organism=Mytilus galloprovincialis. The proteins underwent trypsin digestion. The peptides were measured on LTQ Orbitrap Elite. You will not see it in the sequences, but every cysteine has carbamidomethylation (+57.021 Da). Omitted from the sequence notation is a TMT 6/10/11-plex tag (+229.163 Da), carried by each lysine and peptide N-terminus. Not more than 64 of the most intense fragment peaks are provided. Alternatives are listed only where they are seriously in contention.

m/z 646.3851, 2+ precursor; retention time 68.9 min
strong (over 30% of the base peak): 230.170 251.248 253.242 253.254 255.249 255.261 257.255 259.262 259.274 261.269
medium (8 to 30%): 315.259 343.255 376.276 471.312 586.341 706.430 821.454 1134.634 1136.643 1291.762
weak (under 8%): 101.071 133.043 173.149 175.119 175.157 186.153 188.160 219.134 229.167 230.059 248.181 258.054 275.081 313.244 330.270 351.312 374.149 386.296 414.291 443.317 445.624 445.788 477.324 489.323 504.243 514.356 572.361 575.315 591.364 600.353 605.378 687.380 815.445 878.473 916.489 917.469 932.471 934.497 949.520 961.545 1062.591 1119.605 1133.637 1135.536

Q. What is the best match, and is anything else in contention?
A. LQN[Deamidated]TQTK
Confidence: near certain, 99%
Also possible: none in contention

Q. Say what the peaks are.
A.
* 376.276 = y1
* 477.324 = y2
* 605.378 = y3
* 706.430 = y4
* 821.454 = y5
* 949.520 = y6
* 343.255 = b1
* 471.312 = b2
* 586.341 = b3
* 687.380 = b4
* 815.445 = b5
* 916.489 = b6
* 315.259 = a1
* 443.317 = a2
* 1291.762 = p
* 101.071 = imm Q
* 230.170 = whole tag

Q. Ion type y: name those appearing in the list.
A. y1, y2, y3, y4, y5 and y6.

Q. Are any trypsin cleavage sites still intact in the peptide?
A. Missed cleavages: none.